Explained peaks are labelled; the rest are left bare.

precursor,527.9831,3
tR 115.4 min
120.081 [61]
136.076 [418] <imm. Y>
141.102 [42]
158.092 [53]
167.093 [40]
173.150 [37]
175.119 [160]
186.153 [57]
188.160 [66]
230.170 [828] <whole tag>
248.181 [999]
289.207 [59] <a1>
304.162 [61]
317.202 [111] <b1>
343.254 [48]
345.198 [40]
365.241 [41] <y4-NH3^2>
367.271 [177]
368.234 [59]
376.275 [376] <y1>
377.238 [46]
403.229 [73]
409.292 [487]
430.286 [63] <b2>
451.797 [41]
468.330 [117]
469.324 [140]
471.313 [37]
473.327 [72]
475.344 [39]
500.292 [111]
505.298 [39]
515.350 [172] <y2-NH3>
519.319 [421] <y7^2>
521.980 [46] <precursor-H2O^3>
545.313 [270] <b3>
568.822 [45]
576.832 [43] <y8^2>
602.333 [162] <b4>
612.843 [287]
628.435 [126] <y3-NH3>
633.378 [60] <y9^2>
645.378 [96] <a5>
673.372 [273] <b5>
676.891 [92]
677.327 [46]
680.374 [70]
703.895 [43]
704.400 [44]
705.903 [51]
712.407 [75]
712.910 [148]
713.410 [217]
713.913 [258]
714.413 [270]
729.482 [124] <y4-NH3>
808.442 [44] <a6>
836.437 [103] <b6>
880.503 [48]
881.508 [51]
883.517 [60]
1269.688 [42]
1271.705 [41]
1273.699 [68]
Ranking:
1. (tmt)-SIDGAYTIRK(tmt) [almost certain, 99%]
Error: -1.1 ppm; Bond coverage: 7 of 9; Source protein: Vascular cell adhesion protein 1 (VCAM1, P19320); Residues: 648-657; Observed mass: 1580.927 Da

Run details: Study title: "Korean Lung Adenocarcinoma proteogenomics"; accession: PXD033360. Sample origin: Homo sapiens. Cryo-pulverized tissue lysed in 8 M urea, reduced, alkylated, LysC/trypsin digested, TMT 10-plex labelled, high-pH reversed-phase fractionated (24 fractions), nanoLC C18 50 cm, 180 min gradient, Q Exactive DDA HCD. Sample conditions: material: lung tissue; clinical group: never-smoker lung adenocarcinoma without EGFR or ALK alteration; extract: tryptic peptides, high-pH reversed-phase fraction, global proteome; fraction: 10. The protein sample was treated with trypsin for digestion. Instrument: Q Exactive (fragmentation by HCD).